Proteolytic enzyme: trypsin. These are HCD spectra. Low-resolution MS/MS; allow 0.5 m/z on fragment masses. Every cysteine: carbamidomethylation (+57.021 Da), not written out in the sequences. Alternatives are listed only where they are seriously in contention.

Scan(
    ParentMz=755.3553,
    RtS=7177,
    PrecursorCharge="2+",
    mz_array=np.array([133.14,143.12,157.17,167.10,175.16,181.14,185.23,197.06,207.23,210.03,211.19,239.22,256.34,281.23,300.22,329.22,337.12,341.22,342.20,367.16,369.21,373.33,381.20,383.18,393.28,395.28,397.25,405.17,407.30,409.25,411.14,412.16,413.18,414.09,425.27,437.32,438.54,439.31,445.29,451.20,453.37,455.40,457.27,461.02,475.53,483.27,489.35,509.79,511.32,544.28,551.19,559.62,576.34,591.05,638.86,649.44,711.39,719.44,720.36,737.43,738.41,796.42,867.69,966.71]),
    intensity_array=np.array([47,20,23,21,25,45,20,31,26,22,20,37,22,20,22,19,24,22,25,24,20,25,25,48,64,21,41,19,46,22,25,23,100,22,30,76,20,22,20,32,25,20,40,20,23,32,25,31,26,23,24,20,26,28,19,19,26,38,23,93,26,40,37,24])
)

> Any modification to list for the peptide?
Yes, namely cyclisation to pyroglutamate on the N-terminus.

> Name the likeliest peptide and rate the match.
1. [Gln->pyro-Glu]-QDDAMVAFQNFIK | 99%

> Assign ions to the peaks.
m/z 413.18: b4
m/z 407.30: y3
m/z 796.42: y6
m/z 867.69: y7
m/z 342.20: b3
m/z 966.71: y8
m/z 544.28: b5
m/z 414.09: b4 isotope
m/z 210.03: b2-17
m/z 395.28: b4-18
m/z 649.44: y5

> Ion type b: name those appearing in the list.
b3, b4 and b5.

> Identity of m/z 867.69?
m/z 867.69 is assigned as y7, that is, the last 7 residues (AFQNFIK), charge 1+.